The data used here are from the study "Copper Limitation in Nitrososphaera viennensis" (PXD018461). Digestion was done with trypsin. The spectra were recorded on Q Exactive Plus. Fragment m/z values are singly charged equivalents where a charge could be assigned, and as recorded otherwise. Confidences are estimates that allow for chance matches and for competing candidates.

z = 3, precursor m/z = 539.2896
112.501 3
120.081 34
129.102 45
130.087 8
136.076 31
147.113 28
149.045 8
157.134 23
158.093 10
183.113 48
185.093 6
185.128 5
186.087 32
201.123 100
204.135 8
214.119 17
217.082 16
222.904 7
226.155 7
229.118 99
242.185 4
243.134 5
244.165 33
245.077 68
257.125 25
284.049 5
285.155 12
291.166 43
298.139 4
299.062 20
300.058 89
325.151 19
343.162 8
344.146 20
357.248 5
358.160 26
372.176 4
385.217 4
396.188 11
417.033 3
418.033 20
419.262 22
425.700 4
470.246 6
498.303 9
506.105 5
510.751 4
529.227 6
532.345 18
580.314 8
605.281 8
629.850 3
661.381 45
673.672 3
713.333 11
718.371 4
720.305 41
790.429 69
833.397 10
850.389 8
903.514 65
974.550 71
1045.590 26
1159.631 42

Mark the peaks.
y1 +K = 147.113 | y2 +G = 204.135 | y3 +S = 291.166 | y4 +K = 419.262 | y5 +L = 532.345 | y6 +E = 661.381 | y7 +E = 790.429 | y8 +L = 903.514 | y9 +A = 974.550 | y10 +A = 1045.590 | y11 +N = 1159.631 | y11^2 = 580.314 | y12^2 +V = 629.850 | b2 +LD = 229.118 | b3 +E = 358.160 | y1-H2O = 129.102 | y1-NH3 = 130.087 | a2 = 201.123 | internal AL-CO = 157.134 | internal NA-CO = 158.093 | internal AL = 185.128 | internal NA = 186.087 | internal VN = 214.119 | internal DE-CO = 217.082 | internal LK = 242.185 | internal LE = 243.134 | internal DE = 245.077 | internal NAA = 257.125 | internal VNA = 285.155 | internal EVN-H2O = 325.151 | internal EVN = 343.162 | internal DEV = 344.146 | internal LEE = 372.176

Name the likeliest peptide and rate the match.
LDEVNAALEELKSGK
P(correct): 99%

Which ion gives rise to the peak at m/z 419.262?
Peak at m/z 419.262, assigned y4: the last 4 residues (KSGK), charge 1+.

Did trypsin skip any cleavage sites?
1, on the C-terminal side of K12.